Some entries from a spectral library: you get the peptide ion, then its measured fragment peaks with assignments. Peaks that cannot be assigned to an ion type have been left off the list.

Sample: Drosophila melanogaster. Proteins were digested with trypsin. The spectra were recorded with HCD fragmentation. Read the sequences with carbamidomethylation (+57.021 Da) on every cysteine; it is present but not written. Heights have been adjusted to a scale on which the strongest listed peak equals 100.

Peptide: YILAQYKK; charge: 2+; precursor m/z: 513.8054
101.072	11	Imm-Q
129.103	57	y1-H2O
130.087	16	y1-NH3
136.076	84	Imm-Y
147.114	59	y1
249.161	100	a2
275.209	9	y2
277.156	26	b2
313.188	16	LAQ internal
426.273	30	ILAQ internal
438.273	9	y3
637.370	28	y5
750.455	91	y6
863.538	10	y7
Probability correct: 0.99

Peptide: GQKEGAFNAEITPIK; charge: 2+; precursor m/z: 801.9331
120.082	10	Imm-F
129.103	100	y1-H2O
147.113	31	y1
169.061	13	b2-NH3
186.088	21	b2
297.158	12	b3-NH3
357.251	59	y3
425.216	10	b4-H2O
443.227	26	b4
458.301	21	y4
571.388	13	y5
1032.584	22	y9
1160.635	71	y11
1289.681	32	y12
Probability correct: 0.99

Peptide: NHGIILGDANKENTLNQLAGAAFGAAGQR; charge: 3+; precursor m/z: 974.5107
110.072	6	Imm-H
175.119	8	y1
224.115	6	a2
235.084	27	b2-NH3
252.110	70	b2
292.105	10	b3-NH3
309.132	41	b3
360.201	8	y3
394.221	10	a4
405.189	12	b4-NH3
422.216	49	b4
431.238	10	y4
507.306	7	a5
518.273	9	b5-NH3
535.301	37	b5
559.297	26	y6
631.358	6	b6-NH3
648.386	30	b6
706.365	28	y7
777.404	37	y8
820.436	9	b8
848.441	17	y9
891.473	8	b9
905.463	83	y10
976.500	100	y11
1005.518	8	b10
1089.584	38	y12
1137.574	6	y23^2+
1138.071	15	y23^2+ isotope
1194.113	10	y24^2+
1217.644	17	y13
1250.651	9	y25^2+
1251.157	16	y25^2+ isotope
1331.688	27	y14
1335.708	11	y27^2+
Probability correct: 0.99

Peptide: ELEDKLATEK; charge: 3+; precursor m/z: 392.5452
102.056	27	a1
129.103	100	y1-H2O
130.087	31	y1-NH3
147.114	54	y1
215.140	23	a2
225.124	15	b2-H2O
258.146	16	y2-H2O
276.157	14	y2
377.205	31	y3
402.729	7	y7^2+
430.233	11	y4-H2O
448.242	45	y4
458.243	20	y8-H2O^2+
561.327	30	y5
710.372	8	b6-H2O
Probability correct: 0.99